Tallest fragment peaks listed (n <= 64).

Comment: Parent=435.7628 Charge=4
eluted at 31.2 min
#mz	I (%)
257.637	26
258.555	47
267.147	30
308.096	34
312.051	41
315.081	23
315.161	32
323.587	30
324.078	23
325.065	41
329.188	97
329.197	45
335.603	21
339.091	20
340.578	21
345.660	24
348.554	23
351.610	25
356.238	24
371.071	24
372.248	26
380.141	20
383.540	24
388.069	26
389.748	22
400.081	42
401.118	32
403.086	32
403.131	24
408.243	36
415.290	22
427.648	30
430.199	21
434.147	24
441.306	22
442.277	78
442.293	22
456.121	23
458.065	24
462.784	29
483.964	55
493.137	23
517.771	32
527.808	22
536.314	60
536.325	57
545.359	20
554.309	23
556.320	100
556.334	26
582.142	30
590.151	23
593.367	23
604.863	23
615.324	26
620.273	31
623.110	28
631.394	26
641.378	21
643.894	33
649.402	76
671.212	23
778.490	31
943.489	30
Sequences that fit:
#1 RTALNLFFKLKNFK: near certain, 99%
Modifications: none
Molecular formula: C84H134N22O18
Theoretical neutral mass: 1739.0246 Da
Share of listed intensity explained: 24%
Cleavages seen: 7 of 13
Protein: Coatomer subunit alpha (Copa, Q8CIE6)
Protein positions: 1106-1119
Taxon: Mus musculus
Order taken from the database: R1-A3, F8-K9, K11-K14
Ion assignments: [(536.314, "y4"), (649.402, "y5"), (462.784, "y7²⁺"), (536.325, "y8²⁺"), (329.197, "b3"), (442.277, "b4"), (556.320, "b5"), (527.808, "y8-NH3²⁺"), (641.378, "y10-NH3²⁺")]

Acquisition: Sample origin: Mus musculus. Sample conditions: material: kidney; extract: endogenous peptide extract. Prep note: protease digestion skipped. Mass spectrometer used: timsTOF HT.